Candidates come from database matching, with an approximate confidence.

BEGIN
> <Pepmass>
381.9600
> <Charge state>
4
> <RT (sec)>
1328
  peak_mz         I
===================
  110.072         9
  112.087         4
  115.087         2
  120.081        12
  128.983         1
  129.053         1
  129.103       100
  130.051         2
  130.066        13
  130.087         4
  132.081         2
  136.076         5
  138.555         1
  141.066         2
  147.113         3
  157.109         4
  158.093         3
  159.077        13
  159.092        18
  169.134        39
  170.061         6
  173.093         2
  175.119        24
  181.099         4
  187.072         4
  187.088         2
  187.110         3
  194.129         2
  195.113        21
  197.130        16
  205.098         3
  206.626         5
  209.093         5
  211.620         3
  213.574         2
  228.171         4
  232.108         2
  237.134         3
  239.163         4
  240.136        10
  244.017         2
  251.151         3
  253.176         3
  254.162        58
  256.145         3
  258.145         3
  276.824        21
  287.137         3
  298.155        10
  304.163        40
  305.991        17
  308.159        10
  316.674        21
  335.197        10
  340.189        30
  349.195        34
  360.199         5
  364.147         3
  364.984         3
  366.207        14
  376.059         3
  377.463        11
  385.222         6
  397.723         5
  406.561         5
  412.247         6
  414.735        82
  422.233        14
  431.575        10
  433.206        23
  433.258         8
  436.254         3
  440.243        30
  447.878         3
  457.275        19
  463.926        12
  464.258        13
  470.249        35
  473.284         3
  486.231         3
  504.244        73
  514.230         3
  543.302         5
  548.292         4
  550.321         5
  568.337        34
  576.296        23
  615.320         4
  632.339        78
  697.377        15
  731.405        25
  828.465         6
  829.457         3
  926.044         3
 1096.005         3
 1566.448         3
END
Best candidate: RPWKEPVKAEER
Match probability: 90%
Lower-ranked matches: none found
Modified residues: none
Formula: C68H109N21O19
Monoisotopic mass: 1523.8209 Da
Mass error: -6.5 ppm
Bond coverage: 10 of 11
Protein: Adenylate cyclase type 9 (ADCY9, O60503)
Species: Homo sapiens
Order not shown by the fragments: R1-P2
Annotation: 112.087 imm(R-NH3), 157.109 y1-H2O, 158.093 y1-NH3, 159.092 imm(W), 169.134 internal-PV-CO, 175.119 y1, 197.130 internal-PV, 211.620 b3-H2O++, 228.171 internal-VK, 237.134 b2-NH3, 240.136 internal-KE-H2O, 254.162 b2, 258.145 internal-KE, 276.824 y7+++, 287.137 y2-NH3, 304.163 y2, 308.159 y5-NH3++, 316.674 y5++, 340.189 b5-H2O++, 349.195 b5++, 366.207 y6++, 377.463 p-H2O++++, 397.723 b6++, 412.247 a3, 414.735 y7++, 422.233 b3-H2O, 433.206 y3, 440.243 b3, 470.249 y8-H2O++, 486.231 y4-H2O, 504.244 y4, 543.302 y9++, 550.321 b4-H2O, 568.337 b4, 615.320 y5-NH3, 632.339 y5, 697.377 b5, 731.405 y6, 828.465 y7

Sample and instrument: Sampled organism(s): Homo sapiens. Proteins were proteolysed with trypsin. Fragmented using HCD.